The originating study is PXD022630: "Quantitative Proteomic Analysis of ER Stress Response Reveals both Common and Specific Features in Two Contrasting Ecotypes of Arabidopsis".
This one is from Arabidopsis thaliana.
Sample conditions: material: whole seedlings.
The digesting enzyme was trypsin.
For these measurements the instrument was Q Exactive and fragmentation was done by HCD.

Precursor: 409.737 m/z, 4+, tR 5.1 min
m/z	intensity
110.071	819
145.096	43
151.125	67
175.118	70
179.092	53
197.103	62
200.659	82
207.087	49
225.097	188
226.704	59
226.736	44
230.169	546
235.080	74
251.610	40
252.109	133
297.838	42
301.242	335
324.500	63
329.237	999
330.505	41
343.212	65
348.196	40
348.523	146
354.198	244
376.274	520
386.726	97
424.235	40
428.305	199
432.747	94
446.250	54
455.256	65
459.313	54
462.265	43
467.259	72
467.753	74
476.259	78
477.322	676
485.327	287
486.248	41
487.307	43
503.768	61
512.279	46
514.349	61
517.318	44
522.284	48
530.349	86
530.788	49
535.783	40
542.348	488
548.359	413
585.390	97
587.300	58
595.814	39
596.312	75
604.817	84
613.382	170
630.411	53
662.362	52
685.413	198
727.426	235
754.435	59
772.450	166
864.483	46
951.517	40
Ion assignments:
376.274  y1 +K(tmt)
477.322  y2 +T
548.359  y3 +A
685.413  y4 +H
343.212  y4(2+)
772.450  y5 +S
386.726  y5(2+)
455.256  y6(2+) +H
512.279  y7(2+) +N
604.817  y10(2+) +GGA
329.237  b1 +(tmt)-V
428.305  b2 +V
485.327  b3 +G
542.348  b4 +G
613.382  b5 +A
727.426  b6 +N
864.483  b7 +H
432.747  b7(2+)
951.517  b8 +S
476.259  b8(2+)
459.313  y2-H2O
530.349  y3-H2O
754.435  y5-H2O
446.250  y6-H2O(2+)
503.768  y7-NH3(2+)
595.814  y10-H2O(2+)
424.235  b7-NH3(2+)
467.259  b8-H2O(2+)
467.753  b8-NH3(2+)
535.783  b9-H2O(2+)
301.242  a1
514.349  a4
585.390  a5
197.103  HS-CO internal
207.087  HS-H2O internal
225.097  HS internal
252.109  NH internal
110.071  immonium H
230.169  tag ion
Best hit: (tmt)-VVGGANHSHATK(tmt) (prob. 99%)
Molecular formula: C65[13C]8H120N20[15N]2O20; Calculated monoisotopic mass: 1634.9258 Da; Intensity explained: 83%; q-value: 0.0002; Measured neutral mass: 1634.919 Da; Order not shown by the fragments: none